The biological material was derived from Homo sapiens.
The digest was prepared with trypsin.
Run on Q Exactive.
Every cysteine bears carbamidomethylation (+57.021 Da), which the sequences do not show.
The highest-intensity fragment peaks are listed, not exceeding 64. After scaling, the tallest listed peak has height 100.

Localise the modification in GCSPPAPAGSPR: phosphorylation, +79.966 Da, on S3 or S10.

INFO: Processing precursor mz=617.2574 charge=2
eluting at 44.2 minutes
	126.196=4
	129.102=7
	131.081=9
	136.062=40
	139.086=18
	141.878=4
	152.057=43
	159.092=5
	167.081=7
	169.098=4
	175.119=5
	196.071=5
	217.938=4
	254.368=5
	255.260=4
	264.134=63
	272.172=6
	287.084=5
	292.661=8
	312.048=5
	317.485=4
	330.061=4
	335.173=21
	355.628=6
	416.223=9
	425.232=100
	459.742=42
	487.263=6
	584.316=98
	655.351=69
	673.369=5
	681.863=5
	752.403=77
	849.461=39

The assignment to S3 agrees with y9²⁺ at 425.232, y6 at 584.316 and y8 at 752.403, while the assignment to S10 does not. It is on S3, making the peptide GCS[Phospho]PPAPAGSPR.

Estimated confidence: near certain, 99%
Fragment matches:
m/z 169.098: PA internal
m/z 175.119: y1
m/z 272.172: y2
m/z 287.084: b3-H3PO4
m/z 292.661: y6²⁺
m/z 416.223: y4
m/z 425.232: y9²⁺
m/z 459.742: y10-H3PO4²⁺
m/z 487.263: y5
m/z 584.316: y6
m/z 655.351: y7
m/z 752.403: y8
m/z 849.461: y9